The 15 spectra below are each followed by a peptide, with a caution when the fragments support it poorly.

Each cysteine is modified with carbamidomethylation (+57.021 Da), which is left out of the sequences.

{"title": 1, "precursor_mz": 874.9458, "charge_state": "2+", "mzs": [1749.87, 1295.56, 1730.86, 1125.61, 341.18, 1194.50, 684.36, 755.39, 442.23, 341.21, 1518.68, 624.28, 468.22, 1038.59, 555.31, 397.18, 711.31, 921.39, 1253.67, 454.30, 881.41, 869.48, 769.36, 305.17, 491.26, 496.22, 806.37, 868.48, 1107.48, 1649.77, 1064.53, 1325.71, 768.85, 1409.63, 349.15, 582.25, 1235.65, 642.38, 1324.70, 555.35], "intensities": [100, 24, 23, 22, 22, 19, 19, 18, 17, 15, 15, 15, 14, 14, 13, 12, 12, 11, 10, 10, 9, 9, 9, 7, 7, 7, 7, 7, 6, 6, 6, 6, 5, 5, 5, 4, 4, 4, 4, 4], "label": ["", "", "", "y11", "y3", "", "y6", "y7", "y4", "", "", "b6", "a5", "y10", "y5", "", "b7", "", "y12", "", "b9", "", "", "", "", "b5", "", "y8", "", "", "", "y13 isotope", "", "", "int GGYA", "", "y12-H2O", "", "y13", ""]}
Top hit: FGGYAQSGLLAEITPD(-18.01)K (prob. 0.80) or FGGYAQSGLLAEIT(-18.01)PDK (prob. 0.05)
Too few site-determining ions to place the modification firmly.
From protein: Maltose/maltodextrin-binding periplasmic protein (malE, P0AEX9) | Protein positions: 93-109 | Taxon: Escherichia coli

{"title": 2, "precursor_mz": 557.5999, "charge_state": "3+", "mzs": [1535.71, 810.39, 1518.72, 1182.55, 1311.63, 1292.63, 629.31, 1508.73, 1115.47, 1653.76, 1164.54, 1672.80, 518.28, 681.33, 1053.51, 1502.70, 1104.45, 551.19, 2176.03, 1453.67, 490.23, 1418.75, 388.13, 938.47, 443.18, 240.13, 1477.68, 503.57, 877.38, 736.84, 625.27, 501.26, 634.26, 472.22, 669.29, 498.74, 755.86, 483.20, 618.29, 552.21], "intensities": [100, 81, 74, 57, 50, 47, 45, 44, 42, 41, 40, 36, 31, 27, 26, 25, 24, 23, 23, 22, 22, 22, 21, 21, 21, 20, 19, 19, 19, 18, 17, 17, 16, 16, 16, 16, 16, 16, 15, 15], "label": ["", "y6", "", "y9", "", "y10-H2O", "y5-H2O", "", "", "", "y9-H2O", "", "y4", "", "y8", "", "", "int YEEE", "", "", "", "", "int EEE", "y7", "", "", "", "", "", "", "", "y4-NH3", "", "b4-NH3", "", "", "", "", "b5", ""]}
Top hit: YS(-18.01)QKEDKYEEEIK (prob. 0.65) or YSQKE(-18.01)DKYEEEIK (prob. 0.15) or anything else (prob. 0.20)
Too few site-determining ions to place the modification firmly.

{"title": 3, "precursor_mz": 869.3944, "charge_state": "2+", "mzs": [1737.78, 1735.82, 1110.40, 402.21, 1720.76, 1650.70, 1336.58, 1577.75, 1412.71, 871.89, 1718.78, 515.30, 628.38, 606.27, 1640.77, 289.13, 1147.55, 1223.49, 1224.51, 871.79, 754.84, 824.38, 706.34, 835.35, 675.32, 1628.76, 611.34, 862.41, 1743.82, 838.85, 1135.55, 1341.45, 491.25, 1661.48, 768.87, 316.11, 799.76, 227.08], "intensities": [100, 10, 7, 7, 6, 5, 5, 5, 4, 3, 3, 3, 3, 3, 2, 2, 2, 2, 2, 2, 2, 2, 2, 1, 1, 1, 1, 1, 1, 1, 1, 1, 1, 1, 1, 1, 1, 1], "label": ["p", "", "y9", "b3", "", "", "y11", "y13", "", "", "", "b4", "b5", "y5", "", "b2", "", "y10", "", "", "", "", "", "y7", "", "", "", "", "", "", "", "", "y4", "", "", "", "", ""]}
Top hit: CKILICDNN(+0.98)DQTSR (prob. 0.60) or CKILICDN(+0.98)NDQTSR (prob. 0.35)
Too few site-determining ions to place the modification firmly.
From protein: CUB and zona pellucida-like domain-containing protein 1 (Cuzd1, P70412) | Protein positions: 498-511 | Taxon: Mus musculus

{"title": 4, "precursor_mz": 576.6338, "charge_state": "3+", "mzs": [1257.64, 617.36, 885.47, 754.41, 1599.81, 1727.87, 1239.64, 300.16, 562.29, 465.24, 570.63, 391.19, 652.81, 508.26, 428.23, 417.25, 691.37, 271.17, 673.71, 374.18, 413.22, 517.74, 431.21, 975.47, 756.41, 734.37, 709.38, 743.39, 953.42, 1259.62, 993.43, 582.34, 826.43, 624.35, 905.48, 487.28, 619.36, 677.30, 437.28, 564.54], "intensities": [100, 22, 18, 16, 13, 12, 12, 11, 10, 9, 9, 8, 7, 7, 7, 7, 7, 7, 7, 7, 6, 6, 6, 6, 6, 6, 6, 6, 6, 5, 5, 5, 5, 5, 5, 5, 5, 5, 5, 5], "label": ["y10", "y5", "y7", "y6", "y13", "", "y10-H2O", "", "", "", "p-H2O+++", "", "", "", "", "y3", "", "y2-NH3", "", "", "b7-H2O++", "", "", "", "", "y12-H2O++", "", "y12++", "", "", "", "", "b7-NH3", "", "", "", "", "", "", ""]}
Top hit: KNN(+0.98)IPFQMHTVELR (prob. 0.80) or KN(+0.98)NIPFQMHTVELR (prob. 0.20)
Too few site-determining ions to place the modification firmly.
From protein: Glutathione S-transferase theta-1 (Gstt1, Q64471) | Protein positions: 23-36 | Taxon: Mus musculus

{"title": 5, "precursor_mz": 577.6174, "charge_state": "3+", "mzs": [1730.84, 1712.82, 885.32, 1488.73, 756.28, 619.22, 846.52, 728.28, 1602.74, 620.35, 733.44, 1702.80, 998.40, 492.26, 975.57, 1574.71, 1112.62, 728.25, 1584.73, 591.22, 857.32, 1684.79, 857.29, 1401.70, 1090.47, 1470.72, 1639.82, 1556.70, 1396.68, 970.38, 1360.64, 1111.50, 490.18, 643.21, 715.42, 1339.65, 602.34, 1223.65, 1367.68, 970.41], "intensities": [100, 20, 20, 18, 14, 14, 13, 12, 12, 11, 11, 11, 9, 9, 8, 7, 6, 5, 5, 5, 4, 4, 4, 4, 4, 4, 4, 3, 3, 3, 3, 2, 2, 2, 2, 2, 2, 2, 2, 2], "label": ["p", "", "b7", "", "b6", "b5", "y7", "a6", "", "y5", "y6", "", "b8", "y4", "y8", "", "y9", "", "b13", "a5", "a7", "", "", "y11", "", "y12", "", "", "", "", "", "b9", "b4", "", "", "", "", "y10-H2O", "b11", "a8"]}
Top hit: M(+15.99)LS(-18.01)CEHELLKKGCK (prob. 0.65) or M(+15.99)LSCE(-18.01)HELLKKGCK (prob. 0.20) or anything else (prob. 0.15)
Too few site-determining ions to place the modification firmly.
From protein: Cysteine-rich secretory protein 1 (Crisp1, Q03401) | Protein positions: 221-234 | Taxon: Mus musculus

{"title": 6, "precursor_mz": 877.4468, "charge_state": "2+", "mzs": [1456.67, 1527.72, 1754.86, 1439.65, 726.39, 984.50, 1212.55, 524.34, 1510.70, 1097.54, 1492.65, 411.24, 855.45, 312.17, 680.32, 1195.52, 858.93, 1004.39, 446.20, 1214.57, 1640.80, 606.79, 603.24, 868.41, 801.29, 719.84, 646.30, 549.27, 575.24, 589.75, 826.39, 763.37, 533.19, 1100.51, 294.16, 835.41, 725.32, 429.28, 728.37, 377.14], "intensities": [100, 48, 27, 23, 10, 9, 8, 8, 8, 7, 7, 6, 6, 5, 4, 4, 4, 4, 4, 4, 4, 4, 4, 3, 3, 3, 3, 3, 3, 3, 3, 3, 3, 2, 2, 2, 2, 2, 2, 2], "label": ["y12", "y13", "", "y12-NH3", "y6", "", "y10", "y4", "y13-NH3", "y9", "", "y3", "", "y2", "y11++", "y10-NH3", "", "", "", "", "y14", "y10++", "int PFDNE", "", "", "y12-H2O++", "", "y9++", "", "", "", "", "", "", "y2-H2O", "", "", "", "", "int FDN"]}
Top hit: ILAPFDNEQSDLVHR (prob. 0.99)
Intensity explained: 72% | Backbone bonds with an ion: 10 of 14 | From protein: 26S proteasome non-ATPase regulatory subunit 12 (Psmd12, Q9D8W5) | Protein positions: 275-289 | Taxon: Mus musculus

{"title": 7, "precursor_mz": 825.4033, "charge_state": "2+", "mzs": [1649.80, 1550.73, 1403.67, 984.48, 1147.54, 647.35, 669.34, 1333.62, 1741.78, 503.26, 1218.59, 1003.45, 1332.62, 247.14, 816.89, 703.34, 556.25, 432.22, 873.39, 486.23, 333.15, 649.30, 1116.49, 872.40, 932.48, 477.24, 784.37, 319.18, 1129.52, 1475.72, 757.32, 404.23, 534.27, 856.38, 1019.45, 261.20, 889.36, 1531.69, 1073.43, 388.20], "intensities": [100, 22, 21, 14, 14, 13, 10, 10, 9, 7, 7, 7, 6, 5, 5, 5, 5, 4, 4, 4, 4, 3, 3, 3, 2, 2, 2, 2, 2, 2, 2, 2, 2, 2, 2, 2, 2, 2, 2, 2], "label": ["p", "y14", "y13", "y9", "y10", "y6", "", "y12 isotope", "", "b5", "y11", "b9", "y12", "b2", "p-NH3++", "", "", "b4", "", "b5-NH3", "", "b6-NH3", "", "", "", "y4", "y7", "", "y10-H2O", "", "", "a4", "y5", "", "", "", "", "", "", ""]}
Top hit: VFANAYLSDLGGCIK + a sodium ion in place of a proton (+21.982 Da) (site open) (prob. 0.90)
From protein: Aldehyde dehydrogenase 1A1 (Aldh1a1, P24549) | Protein positions: 114-128 | Taxon: Mus musculus

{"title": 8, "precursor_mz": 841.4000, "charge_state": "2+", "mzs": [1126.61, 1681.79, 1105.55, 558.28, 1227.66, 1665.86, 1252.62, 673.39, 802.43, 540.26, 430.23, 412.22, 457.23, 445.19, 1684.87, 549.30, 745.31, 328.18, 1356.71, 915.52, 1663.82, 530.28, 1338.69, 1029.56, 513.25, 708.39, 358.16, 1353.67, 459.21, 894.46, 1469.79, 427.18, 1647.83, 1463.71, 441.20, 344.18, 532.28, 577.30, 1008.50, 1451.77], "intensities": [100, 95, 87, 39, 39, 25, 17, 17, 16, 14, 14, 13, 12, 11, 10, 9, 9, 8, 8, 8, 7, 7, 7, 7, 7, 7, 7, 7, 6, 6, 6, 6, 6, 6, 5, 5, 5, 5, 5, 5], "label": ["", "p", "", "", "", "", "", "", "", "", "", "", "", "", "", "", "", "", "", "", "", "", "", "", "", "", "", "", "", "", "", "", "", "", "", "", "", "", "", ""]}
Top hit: GLTDELALVDNNEEK + a sodium ion in place of a proton (+21.982 Da) (site open) (prob. 0.40) or anything else (prob. 0.60)

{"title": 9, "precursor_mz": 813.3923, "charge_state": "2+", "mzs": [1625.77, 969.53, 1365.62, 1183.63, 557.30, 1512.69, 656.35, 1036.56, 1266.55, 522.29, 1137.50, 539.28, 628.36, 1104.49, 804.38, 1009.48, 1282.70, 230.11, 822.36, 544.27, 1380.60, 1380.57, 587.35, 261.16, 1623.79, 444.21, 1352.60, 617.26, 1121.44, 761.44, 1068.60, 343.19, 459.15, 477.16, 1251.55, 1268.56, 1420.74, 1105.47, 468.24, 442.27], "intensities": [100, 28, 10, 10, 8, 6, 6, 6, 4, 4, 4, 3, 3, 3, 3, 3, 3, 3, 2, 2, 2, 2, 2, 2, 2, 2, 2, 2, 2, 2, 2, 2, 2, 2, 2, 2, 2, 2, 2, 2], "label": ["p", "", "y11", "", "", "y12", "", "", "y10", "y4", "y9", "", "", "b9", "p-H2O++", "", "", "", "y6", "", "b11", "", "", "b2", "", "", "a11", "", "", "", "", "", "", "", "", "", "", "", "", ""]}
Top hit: IFVEESVYDEFVK with a sodium ion in place of a proton (+21.982 Da); the site is not settled (prob. 0.90)
From protein: Aldehyde dehydrogenase 1A1 (Aldh1a1, P24549) | Protein positions: 309-321 | Taxon: Mus musculus

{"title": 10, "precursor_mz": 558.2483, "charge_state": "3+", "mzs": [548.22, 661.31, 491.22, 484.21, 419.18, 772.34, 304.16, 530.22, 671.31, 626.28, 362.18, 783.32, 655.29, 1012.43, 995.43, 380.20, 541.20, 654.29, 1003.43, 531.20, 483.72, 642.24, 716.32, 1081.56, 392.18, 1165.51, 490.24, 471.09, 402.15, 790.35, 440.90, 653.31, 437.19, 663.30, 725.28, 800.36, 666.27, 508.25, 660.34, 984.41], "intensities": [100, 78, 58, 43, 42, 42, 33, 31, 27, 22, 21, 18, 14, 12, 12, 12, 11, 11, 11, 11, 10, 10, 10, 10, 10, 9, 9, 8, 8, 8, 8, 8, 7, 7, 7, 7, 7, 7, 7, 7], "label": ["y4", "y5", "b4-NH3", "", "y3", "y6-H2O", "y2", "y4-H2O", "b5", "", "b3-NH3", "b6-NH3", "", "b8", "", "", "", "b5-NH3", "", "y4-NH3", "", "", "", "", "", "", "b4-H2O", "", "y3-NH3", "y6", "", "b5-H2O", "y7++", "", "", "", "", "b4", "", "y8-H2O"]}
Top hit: QLHEYET(-18.01)ELEDER (prob. 0.60) or QLHEYETE(-18.01)LEDER (prob. 0.25)
Too few site-determining ions to place the modification firmly.
From protein: Myosin-11 (Myh11, O08638) | Protein positions: 1597-1609 | Taxon: Mus musculus

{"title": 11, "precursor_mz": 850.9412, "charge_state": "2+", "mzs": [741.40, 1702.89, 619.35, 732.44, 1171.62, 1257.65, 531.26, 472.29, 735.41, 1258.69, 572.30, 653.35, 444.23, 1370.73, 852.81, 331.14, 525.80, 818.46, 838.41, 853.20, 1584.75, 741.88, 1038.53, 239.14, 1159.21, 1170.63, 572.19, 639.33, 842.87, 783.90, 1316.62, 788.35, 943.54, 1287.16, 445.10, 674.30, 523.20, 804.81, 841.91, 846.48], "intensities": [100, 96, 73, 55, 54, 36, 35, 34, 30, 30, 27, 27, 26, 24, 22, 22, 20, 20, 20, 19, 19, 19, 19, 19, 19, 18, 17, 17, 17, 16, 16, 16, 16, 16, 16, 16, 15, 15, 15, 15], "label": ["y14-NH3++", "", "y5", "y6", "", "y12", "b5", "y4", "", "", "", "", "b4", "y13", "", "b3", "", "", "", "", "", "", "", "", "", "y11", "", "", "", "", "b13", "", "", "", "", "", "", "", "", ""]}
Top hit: MAQLSGNGN(-17.03)ILFSPIR (prob. 0.20) or MAQLSGN(-17.03)GNILFSPIR (prob. 0.20) or anything else (prob. 0.60)
Too few site-determining ions to place the modification firmly.

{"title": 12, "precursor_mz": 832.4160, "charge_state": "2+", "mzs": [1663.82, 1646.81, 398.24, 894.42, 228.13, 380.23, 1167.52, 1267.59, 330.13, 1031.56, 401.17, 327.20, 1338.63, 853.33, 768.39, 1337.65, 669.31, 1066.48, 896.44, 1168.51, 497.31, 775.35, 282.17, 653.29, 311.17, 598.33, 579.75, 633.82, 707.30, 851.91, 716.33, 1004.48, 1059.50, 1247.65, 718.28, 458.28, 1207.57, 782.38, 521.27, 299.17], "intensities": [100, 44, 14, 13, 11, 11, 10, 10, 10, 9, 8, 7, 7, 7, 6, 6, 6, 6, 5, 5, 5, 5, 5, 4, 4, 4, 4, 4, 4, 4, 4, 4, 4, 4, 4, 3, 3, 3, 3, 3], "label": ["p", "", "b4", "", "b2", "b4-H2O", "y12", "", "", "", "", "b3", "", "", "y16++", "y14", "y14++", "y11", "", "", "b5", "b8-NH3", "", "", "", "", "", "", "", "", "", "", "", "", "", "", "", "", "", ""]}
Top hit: QVVAVTGDGTNDGPALK plus a sodium ion in place of a proton (+21.982 Da), site not determined (prob. 0.40) or anything else (prob. 0.60)

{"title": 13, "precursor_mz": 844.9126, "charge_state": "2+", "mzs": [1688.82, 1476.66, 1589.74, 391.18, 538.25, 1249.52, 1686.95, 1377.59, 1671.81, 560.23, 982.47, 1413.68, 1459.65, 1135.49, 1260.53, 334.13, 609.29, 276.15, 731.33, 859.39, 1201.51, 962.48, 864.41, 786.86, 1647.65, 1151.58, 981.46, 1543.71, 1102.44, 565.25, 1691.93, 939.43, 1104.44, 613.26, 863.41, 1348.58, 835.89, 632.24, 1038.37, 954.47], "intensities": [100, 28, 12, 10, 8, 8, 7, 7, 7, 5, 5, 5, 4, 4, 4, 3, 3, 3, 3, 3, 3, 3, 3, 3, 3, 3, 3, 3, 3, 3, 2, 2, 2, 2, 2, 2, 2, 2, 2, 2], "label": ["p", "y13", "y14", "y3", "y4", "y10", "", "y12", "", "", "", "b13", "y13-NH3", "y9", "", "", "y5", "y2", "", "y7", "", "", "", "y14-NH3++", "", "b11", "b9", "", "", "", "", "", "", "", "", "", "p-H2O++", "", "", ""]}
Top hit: VLVGANFEEVAFDEK and a sodium ion in place of a proton (+21.982 Da), position not fixed by the fragments (prob. 0.90)
From protein: Protein disulfide-isomerase (P4hb, P09103) | Protein positions: 373-387 | Taxon: Mus musculus

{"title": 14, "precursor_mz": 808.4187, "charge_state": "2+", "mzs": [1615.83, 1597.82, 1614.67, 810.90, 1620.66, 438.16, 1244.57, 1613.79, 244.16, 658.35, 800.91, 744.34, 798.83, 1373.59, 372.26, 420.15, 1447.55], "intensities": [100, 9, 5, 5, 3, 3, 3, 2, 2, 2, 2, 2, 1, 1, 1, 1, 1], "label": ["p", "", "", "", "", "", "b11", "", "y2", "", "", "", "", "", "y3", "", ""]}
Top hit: EATNPPIIQEEKPK with a sodium ion in place of a proton (+21.982 Da); the site is not settled (prob. 0.30) or anything else (prob. 0.70)

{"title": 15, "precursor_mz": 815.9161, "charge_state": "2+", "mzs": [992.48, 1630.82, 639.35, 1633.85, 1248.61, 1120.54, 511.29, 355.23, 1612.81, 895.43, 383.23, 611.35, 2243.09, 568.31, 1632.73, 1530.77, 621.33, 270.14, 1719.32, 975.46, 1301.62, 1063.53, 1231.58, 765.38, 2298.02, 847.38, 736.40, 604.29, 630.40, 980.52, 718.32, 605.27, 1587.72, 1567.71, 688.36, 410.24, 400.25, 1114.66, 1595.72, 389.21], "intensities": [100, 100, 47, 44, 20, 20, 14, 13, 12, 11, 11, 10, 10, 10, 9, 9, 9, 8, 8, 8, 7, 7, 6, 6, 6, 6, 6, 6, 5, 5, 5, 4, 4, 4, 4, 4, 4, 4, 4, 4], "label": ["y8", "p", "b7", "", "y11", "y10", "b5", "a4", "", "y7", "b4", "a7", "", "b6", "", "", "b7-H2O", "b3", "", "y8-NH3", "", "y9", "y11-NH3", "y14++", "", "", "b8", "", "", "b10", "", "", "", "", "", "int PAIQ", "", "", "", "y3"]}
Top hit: TPAIQGAPPFFN(+0.98)NQK (prob. 0.50) or TPAIQGAPPFFNN(+0.98)QK (prob. 0.40) or TPAIQGAPPFFNNQ(+0.98)K (prob. 0.10)
Too few site-determining ions to place the modification firmly.
From protein: Serine (or cysteine) peptidase inhibitor, clade A (alpha-1 antiproteinase, antitrypsin), member 16 (Serpina16, D3Z660) | Protein positions: 35-49 | Taxon: Mus musculus

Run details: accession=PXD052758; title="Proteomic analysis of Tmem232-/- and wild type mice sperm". The sample was taken from Mus musculus. Digestion protease: trypsin. Acquired on timsTOF Pro. Peaks come from MaxQuant's processed lists, in which most multiply charged fragments are given as 1+.